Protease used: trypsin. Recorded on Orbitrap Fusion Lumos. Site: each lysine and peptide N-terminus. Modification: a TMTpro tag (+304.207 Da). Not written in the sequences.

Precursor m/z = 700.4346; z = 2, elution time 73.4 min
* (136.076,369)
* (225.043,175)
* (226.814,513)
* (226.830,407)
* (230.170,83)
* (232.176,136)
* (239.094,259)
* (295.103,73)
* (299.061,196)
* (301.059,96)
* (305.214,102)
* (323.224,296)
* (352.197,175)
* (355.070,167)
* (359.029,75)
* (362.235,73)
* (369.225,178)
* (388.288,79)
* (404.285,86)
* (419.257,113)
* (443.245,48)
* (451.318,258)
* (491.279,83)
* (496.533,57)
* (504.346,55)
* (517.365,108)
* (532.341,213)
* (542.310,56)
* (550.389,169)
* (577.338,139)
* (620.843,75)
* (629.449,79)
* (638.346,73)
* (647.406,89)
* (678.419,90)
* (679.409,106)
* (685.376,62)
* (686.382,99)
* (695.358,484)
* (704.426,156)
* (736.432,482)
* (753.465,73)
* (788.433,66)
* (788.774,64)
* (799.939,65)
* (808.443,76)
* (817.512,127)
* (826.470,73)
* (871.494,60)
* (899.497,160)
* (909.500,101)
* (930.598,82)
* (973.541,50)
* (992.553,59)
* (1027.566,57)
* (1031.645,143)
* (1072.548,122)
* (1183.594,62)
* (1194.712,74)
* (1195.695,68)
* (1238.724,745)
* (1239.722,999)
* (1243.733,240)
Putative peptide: GTLAGLITPPR [0.98]
Explained intensity: 18% | Residues whose order the peaks leave open: T2-A4, P9-R11
Ion assignments: 369.23: y_3, 753.47: y_7, 362.24: b_1, 647.41: b_4, 704.43: b_5, 817.51: b_6, 930.60: b_7, 1031.65: b_8, 352.20: y_3-NH3, 679.41: y_6-NH3, 736.43: y_7-NH3, 305.21: tag ion